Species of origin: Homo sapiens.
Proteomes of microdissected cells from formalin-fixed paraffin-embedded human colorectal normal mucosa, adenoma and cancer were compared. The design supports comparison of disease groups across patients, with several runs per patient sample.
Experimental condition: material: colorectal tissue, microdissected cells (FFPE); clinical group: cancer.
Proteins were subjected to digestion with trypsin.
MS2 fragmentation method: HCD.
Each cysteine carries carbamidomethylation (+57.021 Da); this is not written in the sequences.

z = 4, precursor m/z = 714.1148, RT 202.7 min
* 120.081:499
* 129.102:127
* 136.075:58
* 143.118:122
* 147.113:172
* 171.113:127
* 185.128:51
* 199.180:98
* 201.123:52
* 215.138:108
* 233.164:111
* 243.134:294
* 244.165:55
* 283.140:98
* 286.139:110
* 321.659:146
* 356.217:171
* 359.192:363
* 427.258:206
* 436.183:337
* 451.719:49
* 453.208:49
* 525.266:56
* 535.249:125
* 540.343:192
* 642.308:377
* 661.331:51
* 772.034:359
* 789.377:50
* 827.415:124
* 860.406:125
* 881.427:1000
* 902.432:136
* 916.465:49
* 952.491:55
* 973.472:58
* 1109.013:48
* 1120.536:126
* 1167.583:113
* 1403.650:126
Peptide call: IEILAPPN[+0.9840]GSVPGDRITFDAFPGEPDK - high
Modifications: deamidation on N8
Elemental formula: C129H197N31O42
Protein: Aminoacyl tRNA synthase complex-interacting multifunctional protein 1 (AIMP1, Q12904)
Precursor neutral mass: 2852.430 Da
Peak labels:
- 147.113: y1
- 359.192: y3
- 642.308: y6
- 321.659: y6 2+
- 789.377: y7
- 860.406: y8
- 881.427: y16 2+
- 1109.013: y21 2+
- 772.034: y22 3+
- 243.134: b2
- 356.217: b3
- 540.343: b5
- 129.102: y1-H2O
- 215.138: a2
- 185.128: int(LA)
- 427.258: int(EILA)
- 120.081: F immonium